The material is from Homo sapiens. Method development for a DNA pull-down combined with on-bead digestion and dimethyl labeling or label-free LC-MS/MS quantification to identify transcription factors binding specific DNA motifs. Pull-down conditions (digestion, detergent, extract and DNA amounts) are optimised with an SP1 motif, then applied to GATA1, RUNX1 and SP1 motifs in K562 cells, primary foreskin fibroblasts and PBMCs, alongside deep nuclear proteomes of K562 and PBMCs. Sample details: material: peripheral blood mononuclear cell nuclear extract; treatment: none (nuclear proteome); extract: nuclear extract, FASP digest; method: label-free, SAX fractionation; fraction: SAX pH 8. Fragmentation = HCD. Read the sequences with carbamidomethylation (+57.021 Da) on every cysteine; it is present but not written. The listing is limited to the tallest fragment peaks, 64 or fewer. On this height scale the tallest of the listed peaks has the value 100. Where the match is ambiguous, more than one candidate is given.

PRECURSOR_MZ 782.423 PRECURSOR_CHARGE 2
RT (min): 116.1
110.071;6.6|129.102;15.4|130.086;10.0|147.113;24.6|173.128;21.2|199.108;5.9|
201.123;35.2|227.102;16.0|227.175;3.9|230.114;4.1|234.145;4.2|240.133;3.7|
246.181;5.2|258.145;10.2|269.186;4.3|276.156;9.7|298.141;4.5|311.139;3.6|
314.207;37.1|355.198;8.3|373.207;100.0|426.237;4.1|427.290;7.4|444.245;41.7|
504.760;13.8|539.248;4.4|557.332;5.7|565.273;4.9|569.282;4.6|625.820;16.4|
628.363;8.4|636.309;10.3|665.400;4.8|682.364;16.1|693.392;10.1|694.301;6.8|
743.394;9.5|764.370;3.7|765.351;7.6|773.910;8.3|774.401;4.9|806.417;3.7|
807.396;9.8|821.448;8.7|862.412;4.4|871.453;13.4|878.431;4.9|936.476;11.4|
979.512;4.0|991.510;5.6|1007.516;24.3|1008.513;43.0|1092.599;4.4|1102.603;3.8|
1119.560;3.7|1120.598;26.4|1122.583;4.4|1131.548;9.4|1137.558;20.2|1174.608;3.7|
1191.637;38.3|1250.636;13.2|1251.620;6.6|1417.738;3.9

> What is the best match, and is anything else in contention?
SLLLEHQDAIAPEK (prob. 99%)

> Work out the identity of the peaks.
H immonium (110.07), y1-H2O (129.10), y1-NH3 (130.09), y1 (147.11), a2 (173.13), int(PE-CO) (199.11), b2 (201.12), int(PE) (227.10), int(LL) (227.18), y2-H2O (258.15), y2 (276.16), int(APE) (298.14), b3 (314.21), y3-H2O (355.20), y3 (373.21), y4-H2O (426.24), b4 (427.29), y4 (444.25), y9(2+) (504.76), y5 (557.33), y10(2+) (569.28), y11(2+) (625.82), y6 (628.36), a6 (665.40), y12(2+) (682.36), b6 (693.39), y7 (743.39), precursor-NH3(2+) (773.91), b7 (821.45), y8 (871.45), b8 (936.48), b9 (1007.52), y9 (1008.51), a10 (1092.60), b10 (1120.60), y10 (1137.56), b11-NH3 (1174.61), b11 (1191.64), y11 (1250.64), b13 (1417.74)

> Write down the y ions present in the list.
y1, y2, y3, y4, y5, y6, y7, y8, y9, y10, y11 and y12.

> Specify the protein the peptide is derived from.
Ras GTPase-activating-like protein IQGAP2 (IQGAP2, Q13576), residues 1220 to 1233.